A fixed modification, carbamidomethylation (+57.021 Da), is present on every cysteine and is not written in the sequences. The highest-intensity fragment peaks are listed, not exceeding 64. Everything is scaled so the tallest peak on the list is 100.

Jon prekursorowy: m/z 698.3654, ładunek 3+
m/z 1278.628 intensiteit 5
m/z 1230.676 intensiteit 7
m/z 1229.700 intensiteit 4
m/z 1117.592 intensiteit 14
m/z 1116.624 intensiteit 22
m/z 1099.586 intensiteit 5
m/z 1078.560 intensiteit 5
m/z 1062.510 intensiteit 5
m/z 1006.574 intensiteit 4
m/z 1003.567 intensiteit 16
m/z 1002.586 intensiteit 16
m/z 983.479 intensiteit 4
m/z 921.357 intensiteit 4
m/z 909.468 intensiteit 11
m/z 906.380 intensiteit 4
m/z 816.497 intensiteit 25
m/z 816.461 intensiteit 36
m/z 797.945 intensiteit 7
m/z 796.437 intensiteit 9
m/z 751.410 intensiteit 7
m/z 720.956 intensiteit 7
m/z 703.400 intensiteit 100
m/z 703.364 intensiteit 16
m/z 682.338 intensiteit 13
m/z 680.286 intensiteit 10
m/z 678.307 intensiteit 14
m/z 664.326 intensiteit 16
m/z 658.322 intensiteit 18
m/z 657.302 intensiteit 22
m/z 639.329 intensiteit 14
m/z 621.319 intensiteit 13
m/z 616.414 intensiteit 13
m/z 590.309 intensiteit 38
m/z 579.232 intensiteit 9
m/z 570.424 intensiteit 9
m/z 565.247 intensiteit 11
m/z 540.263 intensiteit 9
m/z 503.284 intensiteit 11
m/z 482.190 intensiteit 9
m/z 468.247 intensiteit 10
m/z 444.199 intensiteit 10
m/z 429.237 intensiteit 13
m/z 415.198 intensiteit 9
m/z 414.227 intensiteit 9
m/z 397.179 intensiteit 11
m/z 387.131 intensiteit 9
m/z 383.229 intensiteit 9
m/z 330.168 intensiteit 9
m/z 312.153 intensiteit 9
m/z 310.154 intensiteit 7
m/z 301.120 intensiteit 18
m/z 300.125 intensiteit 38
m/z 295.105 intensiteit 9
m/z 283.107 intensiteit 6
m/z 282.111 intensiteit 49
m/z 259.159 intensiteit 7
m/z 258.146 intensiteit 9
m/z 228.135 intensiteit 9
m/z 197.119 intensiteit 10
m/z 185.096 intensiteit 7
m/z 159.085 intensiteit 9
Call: (-17.03)-QAPSDPVSVLNWLLSDLQK
Confidence: 99%
Mods: cyclisation to pyroglutamate on the N-terminus
Calculated mass: 2092.0841 Da
Explained intensity: 33%
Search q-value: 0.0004
Order not fixed by the main ion series: Q1-D5, S8-V9, N11-W12, D16-K19
Peak assignments: y2-NH3+ = 258.15; int. PVSV = 383.23; int. LLSD = 429.24; b5+ = 482.19; y4+ = 503.28; b6+ = 579.23; y5+ = 590.31; b7+ = 678.31; y6+ = 703.40; y14-NH3++ = 797.95; y7+ = 816.50; y9-NH3+ = 1099.59; y9+ = 1116.62; y10+ = 1229.70

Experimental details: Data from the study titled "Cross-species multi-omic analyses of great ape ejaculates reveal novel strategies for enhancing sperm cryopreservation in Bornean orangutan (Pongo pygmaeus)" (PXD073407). The study covers Pan troglodytes and Pongo pygmaeus. Experimental condition: material: sperm cells. The peptides result from digestion with trypsin. Spectrometer: Orbitrap Fusion.